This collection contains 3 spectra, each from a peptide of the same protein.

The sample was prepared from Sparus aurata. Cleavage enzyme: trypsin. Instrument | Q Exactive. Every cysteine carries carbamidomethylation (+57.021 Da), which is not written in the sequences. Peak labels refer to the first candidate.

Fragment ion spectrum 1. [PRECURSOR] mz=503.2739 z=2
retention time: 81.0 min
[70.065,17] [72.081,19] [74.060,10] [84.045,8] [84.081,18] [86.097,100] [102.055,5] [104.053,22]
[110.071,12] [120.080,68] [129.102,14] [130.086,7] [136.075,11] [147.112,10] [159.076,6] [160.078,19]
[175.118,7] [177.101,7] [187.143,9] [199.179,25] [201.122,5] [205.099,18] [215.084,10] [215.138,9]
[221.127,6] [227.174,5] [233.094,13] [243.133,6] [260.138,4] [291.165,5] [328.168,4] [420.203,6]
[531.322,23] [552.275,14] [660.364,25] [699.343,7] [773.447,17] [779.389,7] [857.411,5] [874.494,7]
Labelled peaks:
| m/z | ion |
|---|---|
| 175.118 | y1 |
| 531.322 | y5 |
| 660.364 | y6 |
| 773.447 | y7 |
| 874.494 | y8 |
| 233.094 | b2 |
| 215.084 | b2-H2O |
| 328.168 | b3-H2O |
| 205.099 | a2 |
| 187.143 | int. TI-CO |
| 215.138 | int. TI |
| 243.133 | int. IE |
| 72.081 | V immonium |
| 74.060 | T immonium |
| 84.045 | E-H2O immonium |
| 86.097 | L/I immonium |
| 102.055 | E immonium |
| 104.053 | M immonium |
Shortlist: {"MTIEGLVSR": "99%"}
Probably co-isolated: FGTFGGFGSK/2 at m/z 502.75, with y1 147.112, y3 291.165, y6 552.275, y7 699.343, y9 857.411

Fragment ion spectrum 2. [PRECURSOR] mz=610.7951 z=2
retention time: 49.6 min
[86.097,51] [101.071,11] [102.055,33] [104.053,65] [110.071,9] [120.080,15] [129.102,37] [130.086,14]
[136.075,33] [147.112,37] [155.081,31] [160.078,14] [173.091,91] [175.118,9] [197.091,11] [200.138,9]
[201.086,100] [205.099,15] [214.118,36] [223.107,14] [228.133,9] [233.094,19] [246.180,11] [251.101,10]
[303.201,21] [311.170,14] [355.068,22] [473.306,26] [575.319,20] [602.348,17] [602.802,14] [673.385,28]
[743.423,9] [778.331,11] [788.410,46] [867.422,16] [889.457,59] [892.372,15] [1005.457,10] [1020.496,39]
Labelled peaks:
| m/z | ion |
|---|---|
| 147.112 | y1 |
| 246.180 | y2 |
| 303.201 | y3 |
| 473.306 | y5 |
| 602.348 | y6 |
| 673.385 | y7 |
| 788.410 | y8 |
| 889.457 | y9 |
| 1020.496 | y10 |
| 201.086 | b2 |
| 129.102 | y1-H2O |
| 130.086 | y1-NH3 |
| 173.091 | a2 |
| 205.099 | int. MT-CO |
| 228.133 | int. GLG |
| 233.094 | int. MT |
| 86.097 | L/I immonium |
| 102.055 | E immonium |
| 104.053 | M immonium |
Shortlist: {"AEMTDAEGLGVK": "99%"}

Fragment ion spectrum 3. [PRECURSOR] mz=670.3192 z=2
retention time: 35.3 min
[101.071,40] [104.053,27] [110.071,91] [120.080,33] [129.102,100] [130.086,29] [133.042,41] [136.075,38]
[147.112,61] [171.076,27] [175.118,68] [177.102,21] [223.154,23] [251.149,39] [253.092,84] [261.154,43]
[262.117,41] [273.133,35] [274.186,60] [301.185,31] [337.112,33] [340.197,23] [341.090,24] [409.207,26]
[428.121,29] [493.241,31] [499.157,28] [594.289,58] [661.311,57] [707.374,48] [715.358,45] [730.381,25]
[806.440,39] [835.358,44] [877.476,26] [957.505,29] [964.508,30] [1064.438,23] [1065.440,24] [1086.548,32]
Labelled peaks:
| m/z | ion |
|---|---|
| 147.112 | y1 |
| 261.154 | y2 |
| 493.241 | y4 |
| 594.289 | y5 |
| 707.374 | y6 |
| 806.440 | y7 |
| 877.476 | y8 |
| 964.508 | y9 |
| 129.102 | y1-H2O |
| 130.086 | y1-NH3 |
| 101.071 | a1 |
| 661.311 | prec-H2O 2+ |
| 104.053 | M immonium |
| 133.042 | C(cam) immonium |
Shortlist: {"QSCSAVITTMNK": "99%"}

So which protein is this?
Dynactin subunit 1 (DCTN1, A0A671VQY2).

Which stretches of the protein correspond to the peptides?
QSCSAVITTMNK (892-903), AEMTDAEGLGVK (934-945), MTIEGLVSR (1044-1052).

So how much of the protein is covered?
33 out of 1282 residues (3%).